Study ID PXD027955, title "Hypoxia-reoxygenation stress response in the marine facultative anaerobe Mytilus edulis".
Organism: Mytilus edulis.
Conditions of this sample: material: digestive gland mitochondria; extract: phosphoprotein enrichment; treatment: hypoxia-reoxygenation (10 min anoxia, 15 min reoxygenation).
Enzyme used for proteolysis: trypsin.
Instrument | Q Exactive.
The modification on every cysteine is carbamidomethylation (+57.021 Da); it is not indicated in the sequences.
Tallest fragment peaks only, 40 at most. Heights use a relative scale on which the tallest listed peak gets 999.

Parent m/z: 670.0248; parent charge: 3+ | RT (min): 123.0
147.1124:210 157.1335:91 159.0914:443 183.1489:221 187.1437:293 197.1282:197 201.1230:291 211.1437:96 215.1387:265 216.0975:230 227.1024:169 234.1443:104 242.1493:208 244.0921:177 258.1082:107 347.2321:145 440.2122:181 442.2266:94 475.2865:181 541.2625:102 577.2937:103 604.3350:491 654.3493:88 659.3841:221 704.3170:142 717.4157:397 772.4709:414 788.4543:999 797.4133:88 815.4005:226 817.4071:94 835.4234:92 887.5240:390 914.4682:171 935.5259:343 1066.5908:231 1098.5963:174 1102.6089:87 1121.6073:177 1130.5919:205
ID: ITDAGLTYASQVAIEQLSK
Confidence: very high
Alternatives: -
Mass error: +0.1 ppm | Explained intensity: 58% | Species: Mytilus edulis | Neutral mass: 2007.053 Da
Assigned peaks: 147.11 = y1, 234.14 = y2, 347.23 = y3, 475.29 = y4, 604.34 = y5, 717.42 = y6, 788.45 = y7, 887.52 = y8, 1102.61 = y10, 215.14 = b2, 835.42 = b8, 197.13 = b2-H2O, 440.21 = b5-H2O, 654.35 = b7-H2O, 817.41 = b8-H2O, 187.14 = a2, 201.12 = LS internal, 216.10 = SQ internal, 242.15 = QL internal, 244.09 = DAG internal, 258.11 = EQ internal